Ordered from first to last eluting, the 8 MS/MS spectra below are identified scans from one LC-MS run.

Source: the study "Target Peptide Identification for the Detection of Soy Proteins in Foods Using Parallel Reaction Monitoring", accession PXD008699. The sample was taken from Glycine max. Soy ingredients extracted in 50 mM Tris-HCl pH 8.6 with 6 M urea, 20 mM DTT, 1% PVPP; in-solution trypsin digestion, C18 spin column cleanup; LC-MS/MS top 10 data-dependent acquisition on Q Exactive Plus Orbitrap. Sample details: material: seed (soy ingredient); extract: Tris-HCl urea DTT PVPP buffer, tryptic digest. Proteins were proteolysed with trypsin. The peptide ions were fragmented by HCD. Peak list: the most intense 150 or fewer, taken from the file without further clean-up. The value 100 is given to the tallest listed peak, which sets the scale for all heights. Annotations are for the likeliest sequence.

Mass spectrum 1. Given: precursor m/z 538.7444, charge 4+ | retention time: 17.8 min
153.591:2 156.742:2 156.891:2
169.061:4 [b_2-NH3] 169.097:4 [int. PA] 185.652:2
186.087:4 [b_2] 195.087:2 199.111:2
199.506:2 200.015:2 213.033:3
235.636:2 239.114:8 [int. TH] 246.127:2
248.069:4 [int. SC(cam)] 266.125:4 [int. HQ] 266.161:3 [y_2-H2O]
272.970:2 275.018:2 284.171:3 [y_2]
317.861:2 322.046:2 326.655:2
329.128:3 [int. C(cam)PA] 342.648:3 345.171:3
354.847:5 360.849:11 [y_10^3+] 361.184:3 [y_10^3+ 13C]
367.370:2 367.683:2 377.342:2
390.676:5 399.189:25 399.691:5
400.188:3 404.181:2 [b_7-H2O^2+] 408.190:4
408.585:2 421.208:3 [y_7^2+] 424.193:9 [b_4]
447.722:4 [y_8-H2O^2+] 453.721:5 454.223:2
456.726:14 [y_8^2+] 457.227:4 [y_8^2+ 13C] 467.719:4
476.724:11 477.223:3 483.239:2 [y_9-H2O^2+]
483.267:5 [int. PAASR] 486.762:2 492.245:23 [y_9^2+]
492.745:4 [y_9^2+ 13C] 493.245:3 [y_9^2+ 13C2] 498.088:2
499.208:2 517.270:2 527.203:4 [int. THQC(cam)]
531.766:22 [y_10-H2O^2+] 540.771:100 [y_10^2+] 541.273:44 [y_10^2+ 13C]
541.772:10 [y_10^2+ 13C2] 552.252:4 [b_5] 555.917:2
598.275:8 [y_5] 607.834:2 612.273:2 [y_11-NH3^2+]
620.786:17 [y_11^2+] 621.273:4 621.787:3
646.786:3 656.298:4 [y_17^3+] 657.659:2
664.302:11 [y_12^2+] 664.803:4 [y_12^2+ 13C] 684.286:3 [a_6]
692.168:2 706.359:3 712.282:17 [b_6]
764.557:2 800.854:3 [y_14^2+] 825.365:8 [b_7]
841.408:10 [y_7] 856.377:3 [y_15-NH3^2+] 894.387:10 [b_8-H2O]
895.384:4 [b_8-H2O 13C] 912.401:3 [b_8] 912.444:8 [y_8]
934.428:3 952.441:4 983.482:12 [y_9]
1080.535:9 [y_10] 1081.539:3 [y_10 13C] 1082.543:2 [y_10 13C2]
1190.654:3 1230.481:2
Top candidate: ANTHQC(cam)LSC(cam)PAASRPGC(cam)HK, confident, 99%
Elemental formula: C85H138N32O28S3; Neutral mass: 2150.948 Da

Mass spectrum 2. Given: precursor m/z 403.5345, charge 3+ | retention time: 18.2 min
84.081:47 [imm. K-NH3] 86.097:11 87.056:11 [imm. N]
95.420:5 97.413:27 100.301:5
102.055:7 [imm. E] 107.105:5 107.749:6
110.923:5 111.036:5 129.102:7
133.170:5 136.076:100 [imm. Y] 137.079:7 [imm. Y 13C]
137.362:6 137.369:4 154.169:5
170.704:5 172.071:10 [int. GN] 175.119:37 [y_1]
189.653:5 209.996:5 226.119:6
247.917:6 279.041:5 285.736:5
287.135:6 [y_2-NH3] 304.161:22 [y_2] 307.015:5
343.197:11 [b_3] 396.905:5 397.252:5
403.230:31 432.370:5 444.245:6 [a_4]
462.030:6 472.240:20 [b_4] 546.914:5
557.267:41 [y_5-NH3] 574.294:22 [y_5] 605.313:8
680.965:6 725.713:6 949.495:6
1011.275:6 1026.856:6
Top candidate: KVDEYGNVER, confident, 99%
Elemental formula: C51H81N15O19; Neutral mass: 1207.582 Da

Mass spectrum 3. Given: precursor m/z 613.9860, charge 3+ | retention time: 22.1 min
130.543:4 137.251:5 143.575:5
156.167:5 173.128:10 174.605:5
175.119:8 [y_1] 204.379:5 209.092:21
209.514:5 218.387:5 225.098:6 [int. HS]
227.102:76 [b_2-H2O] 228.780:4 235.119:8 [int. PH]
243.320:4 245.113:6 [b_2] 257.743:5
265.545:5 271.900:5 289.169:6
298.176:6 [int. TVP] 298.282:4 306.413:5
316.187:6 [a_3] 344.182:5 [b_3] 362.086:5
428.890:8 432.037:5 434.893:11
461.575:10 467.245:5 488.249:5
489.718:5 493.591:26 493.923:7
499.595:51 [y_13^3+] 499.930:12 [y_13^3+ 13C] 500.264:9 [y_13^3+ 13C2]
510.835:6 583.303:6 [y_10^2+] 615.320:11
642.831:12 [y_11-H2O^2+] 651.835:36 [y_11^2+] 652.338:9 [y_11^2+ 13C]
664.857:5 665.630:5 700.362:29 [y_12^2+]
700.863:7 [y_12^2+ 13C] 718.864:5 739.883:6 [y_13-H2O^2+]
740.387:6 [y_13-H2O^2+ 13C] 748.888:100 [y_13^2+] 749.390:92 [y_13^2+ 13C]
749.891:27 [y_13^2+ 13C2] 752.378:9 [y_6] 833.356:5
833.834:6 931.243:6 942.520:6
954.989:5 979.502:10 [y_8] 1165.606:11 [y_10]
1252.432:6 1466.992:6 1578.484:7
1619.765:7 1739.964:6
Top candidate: (ac)-TTVPPHSVQVHTTTHR, confident, 99%
Elemental formula: C79H126N26O25; Neutral mass: 1838.936 Da

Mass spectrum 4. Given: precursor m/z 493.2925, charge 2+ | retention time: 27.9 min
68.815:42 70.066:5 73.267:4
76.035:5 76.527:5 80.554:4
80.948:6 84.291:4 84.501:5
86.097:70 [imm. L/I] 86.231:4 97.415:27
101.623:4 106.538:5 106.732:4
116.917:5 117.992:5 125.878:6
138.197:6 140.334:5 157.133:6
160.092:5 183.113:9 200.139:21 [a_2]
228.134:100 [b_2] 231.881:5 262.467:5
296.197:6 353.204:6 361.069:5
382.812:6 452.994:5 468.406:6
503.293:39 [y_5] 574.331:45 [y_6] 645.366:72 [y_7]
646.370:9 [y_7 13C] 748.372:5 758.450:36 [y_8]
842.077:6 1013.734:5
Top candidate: LNIAAGTAVR, probable, 90%
Elemental formula: C42H76N14O13; Neutral mass: 984.570 Da

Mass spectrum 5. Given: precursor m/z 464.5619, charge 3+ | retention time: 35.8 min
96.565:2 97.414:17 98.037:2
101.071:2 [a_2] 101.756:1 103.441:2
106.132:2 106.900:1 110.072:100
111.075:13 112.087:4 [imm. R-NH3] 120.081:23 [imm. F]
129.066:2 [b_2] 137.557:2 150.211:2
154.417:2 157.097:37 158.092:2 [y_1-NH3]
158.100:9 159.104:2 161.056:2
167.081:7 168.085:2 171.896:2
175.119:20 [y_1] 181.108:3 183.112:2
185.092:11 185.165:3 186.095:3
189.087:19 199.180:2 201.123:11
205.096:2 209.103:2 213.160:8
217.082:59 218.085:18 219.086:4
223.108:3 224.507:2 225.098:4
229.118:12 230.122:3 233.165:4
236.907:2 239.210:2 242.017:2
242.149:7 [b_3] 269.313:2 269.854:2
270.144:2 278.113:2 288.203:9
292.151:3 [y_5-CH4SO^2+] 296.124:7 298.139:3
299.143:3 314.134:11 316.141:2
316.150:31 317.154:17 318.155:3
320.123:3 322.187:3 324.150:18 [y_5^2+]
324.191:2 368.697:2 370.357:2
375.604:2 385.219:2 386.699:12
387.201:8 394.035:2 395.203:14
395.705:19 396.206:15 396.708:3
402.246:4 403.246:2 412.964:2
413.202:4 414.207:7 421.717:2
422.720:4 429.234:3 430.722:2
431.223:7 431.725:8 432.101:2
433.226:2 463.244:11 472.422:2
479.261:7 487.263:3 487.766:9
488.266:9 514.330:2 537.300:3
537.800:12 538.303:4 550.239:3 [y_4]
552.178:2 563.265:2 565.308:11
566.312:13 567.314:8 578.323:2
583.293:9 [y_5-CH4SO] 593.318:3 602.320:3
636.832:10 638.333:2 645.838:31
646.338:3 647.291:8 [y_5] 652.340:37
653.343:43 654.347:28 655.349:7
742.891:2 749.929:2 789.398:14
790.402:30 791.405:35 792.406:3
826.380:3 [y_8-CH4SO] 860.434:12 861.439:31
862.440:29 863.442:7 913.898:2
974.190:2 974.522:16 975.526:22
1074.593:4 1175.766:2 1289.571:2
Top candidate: GAIIFGDAPNNM(ox)R, probable, 90%
Elemental formula: C59H94N18O19S; Neutral mass: 1390.664 Da

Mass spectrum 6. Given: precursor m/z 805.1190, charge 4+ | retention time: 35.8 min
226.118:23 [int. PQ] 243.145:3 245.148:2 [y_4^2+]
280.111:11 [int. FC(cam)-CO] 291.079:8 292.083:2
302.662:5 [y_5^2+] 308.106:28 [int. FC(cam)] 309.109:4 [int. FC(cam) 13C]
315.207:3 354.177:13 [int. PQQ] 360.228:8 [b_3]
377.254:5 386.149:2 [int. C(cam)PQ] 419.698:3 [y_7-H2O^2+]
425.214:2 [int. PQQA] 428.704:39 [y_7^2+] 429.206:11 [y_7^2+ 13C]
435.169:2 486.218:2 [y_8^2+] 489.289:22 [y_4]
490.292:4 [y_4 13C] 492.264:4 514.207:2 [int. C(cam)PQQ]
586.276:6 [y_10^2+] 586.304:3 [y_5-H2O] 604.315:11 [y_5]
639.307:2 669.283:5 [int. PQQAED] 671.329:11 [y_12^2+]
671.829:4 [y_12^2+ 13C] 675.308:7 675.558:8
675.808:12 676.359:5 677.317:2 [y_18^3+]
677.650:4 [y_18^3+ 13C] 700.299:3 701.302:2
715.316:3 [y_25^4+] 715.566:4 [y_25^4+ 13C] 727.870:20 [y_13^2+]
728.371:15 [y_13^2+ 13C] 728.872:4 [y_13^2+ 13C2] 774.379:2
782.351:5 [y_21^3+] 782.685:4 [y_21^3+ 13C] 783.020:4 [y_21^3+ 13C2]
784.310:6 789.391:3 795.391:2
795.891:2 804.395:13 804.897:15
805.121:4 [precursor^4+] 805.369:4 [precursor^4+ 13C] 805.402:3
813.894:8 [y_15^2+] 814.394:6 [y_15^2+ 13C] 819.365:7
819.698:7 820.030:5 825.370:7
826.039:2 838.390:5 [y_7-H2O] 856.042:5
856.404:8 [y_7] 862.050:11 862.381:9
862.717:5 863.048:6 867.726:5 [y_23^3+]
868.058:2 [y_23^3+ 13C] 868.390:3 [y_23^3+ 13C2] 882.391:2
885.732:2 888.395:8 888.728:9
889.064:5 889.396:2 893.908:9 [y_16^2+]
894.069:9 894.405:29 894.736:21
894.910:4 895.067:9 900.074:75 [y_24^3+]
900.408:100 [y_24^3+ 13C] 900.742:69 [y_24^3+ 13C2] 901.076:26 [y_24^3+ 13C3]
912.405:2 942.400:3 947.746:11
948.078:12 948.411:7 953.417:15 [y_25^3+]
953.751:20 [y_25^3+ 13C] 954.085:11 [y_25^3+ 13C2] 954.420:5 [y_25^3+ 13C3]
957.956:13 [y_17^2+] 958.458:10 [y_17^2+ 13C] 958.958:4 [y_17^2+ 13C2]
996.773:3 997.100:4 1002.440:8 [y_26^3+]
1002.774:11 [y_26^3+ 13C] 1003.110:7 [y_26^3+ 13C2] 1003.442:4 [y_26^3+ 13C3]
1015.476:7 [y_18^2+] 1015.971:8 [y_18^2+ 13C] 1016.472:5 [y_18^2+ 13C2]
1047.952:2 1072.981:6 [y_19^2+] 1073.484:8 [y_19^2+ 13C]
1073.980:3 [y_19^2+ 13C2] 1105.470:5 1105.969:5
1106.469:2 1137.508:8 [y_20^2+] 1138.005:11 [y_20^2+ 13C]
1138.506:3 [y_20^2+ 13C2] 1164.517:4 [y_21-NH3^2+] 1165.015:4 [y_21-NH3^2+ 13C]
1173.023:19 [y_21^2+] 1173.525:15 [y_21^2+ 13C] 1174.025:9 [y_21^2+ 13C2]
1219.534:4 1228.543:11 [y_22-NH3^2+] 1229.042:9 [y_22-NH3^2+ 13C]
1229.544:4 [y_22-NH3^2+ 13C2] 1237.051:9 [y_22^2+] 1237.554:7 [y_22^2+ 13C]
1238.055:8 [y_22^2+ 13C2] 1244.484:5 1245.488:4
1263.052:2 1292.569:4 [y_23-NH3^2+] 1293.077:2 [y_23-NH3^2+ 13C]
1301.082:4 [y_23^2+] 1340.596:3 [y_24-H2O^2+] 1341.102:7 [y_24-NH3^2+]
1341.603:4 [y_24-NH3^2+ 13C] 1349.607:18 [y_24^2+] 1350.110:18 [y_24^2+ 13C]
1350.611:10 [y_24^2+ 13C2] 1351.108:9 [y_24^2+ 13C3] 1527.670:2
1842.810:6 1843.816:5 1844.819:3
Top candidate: LVFC(cam)PQQAEDDKC(cam)GDIGISIDHDDGTRR, confident, 99%
Elemental formula: C132H209N41O49S2; Neutral mass: 3216.447 Da

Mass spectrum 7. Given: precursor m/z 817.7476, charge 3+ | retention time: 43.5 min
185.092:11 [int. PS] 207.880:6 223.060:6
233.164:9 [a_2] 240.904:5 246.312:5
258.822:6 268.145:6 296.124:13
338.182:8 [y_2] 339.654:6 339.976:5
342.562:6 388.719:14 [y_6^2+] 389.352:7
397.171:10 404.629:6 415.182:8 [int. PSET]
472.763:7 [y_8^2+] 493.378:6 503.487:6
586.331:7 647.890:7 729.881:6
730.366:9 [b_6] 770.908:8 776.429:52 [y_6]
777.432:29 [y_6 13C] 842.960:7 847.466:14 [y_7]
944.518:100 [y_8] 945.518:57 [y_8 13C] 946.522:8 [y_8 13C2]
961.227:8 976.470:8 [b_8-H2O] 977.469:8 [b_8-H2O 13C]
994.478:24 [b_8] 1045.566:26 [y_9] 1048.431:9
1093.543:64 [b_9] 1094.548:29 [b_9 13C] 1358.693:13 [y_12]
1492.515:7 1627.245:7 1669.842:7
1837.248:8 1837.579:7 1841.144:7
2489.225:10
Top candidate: IFFANHTYVPSETPAPLVEYR, probable, 90%
Elemental formula: C116H167N27O32; Neutral mass: 2450.221 Da

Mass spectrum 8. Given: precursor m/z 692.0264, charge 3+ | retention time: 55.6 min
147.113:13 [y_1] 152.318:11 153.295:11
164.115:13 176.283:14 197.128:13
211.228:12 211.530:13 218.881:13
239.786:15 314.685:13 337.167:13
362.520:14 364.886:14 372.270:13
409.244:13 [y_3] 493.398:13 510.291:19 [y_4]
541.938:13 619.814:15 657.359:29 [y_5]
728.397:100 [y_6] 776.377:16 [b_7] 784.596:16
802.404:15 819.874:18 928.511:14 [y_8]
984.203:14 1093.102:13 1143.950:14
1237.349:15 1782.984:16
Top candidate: AVC(cam)NLFALEGATVAFTYVK, probable, 90%
Elemental formula: C96H148N22O27S; Neutral mass: 2073.057 Da